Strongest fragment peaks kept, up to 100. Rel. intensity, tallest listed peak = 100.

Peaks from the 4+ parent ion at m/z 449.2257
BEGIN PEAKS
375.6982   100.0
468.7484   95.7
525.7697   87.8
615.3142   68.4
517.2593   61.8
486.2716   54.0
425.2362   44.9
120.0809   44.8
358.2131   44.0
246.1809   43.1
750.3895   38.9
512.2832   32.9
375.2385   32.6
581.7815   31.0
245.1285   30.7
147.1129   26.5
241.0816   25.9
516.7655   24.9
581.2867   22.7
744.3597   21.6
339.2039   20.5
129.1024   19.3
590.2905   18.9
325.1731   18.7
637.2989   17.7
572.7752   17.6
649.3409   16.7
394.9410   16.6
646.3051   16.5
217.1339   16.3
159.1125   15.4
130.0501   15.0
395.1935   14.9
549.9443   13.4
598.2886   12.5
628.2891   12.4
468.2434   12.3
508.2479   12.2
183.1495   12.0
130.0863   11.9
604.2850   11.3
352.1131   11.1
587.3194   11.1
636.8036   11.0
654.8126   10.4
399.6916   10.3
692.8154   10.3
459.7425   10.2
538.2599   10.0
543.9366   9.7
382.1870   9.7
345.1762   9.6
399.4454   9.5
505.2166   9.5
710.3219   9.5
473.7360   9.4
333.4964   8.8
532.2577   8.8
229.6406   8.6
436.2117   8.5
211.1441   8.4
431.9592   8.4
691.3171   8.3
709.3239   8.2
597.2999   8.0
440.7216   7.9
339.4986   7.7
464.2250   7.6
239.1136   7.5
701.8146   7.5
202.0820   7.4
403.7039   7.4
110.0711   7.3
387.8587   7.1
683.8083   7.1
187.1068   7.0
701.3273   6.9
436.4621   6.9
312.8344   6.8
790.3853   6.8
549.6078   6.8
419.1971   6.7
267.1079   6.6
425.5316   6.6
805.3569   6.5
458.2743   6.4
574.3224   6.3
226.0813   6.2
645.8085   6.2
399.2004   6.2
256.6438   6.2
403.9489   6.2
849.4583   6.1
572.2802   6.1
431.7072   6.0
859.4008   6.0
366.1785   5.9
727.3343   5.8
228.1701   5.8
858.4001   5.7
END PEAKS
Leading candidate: FPLQEENSVTHHEVK (prob. 99%)
Formula: C79H120N22O26 | Theoretical neutral mass: 1792.8744 Da | Error: -0.4 ppm
Interpreted peaks: 147.1129 is y1; 246.1809 is y2; 512.2832 is y4; 256.6438 is y4 2+; 649.3409 is y5; 325.1731 is y5 2+; 750.3895 is y6; 375.6982 is y6 2+; 849.4583 is y7; 425.2362 is y7 2+; 468.7484 is y8 2+; 312.8344 is y8 3+; 525.7697 is y9 2+; 590.2905 is y10 2+; 654.8126 is y11 2+; 517.2593 is y13 3+; 549.6078 is y14 3+; 245.1285 is b2; 358.2131 is b3; 486.2716 is b4; 615.3142 is b5; 744.3597 is b6; 858.4001 is b7; 129.1024 is y1-H2O; 130.0863 is y1-NH3; 228.1701 is y2-H2O; 459.7425 is y8-H2O 2+; 516.7655 is y9-H2O 2+; 581.2867 is y10-H2O 2+; 581.7815 is y10-NH3 2+; 645.8085 is y11-H2O 2+; 646.3051 is y11-NH3 2+; 710.3219 is y12-NH3 2+; 597.2999 is b5-H2O; 598.2886 is b5-NH3; 727.3343 is b6-NH3; 701.3273 is b12-H2O 2+; 217.1339 is a2; 458.2743 is a4; 587.3194 is a5; 159.1125 is SV-CO internal; 183.1495 is PL-CO internal; 187.1068 is SV internal; 202.0820 is NS internal; 211.1441 is PL internal; 239.1136 is TH internal; 267.1079 is HE internal; 339.2039 is PLQ internal; 366.1785 is HEV internal; 468.2434 is PLQE internal; 505.2166 is THHE internal; 110.0711 is H immonium; 120.0809 is F immonium; 549.9443 is y14 3+ isotope; 859.4008 is b7 isotope

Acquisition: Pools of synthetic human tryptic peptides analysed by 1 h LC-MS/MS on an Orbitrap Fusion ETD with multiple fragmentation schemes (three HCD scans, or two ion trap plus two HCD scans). Conditions of this sample: run type: standard. These are HCD spectra. Material: synthetic peptides.